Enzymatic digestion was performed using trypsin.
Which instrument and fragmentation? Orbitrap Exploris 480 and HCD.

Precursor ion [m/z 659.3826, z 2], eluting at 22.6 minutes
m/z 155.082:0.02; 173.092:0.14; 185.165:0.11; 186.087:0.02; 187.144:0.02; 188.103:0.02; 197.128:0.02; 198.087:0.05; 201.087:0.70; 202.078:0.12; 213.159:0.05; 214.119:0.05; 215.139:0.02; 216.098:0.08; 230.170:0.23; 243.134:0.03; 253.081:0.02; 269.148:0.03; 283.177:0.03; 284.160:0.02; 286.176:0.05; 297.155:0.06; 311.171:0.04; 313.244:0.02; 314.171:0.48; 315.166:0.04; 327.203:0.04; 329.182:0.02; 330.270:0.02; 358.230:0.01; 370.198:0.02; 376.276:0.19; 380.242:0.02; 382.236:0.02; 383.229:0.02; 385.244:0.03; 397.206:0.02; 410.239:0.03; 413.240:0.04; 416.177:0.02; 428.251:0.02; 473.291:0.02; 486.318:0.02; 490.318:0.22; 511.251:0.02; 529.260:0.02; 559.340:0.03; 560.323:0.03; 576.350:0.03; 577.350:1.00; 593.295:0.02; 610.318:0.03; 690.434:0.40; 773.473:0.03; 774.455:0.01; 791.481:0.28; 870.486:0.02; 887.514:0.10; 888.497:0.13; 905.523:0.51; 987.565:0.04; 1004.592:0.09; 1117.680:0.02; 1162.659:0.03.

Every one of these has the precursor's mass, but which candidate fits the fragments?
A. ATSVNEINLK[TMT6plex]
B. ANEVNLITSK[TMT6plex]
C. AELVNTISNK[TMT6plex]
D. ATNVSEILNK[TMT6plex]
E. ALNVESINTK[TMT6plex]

Option C: AELVNTISNK[TMT6plex].

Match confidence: confident, 99%
Fragment assignments: {"y1": 376.276, "y2": 490.318, "y3": 577.350, "y4": 690.434, "y5": 791.481, "y6": 905.523, "y7": 1004.592, "y8": 1117.680, "y8^2+": 559.340, "b2": 201.087, "b3": 314.171, "b4": 413.240, "y2-17": 473.291, "y3-17": 560.323, "y5-18": 773.473, "y5-17": 774.455, "y6-18": 887.514, "y6-17": 888.497, "y7-17": 987.565, "b6-18": 610.318, "a2": 173.092, "a3": 286.176, "a4": 385.244, "internal LV-28": 185.165, "internal TI-28": 187.144, "internal NT-28": 188.103, "internal TI-18": 197.128, "internal NT-18": 198.087, "internal LV": 213.159, "internal VN": 214.119, "internal TI": 215.139, "internal NT": 216.098, "internal EL": 243.134, "internal VNT-18": 297.155, "internal NTI-18": 311.171, "internal VNT": 315.166, "internal LVN": 327.203, "internal NTI": 329.182, "internal LVNT": 428.251, "intact tag": 230.170}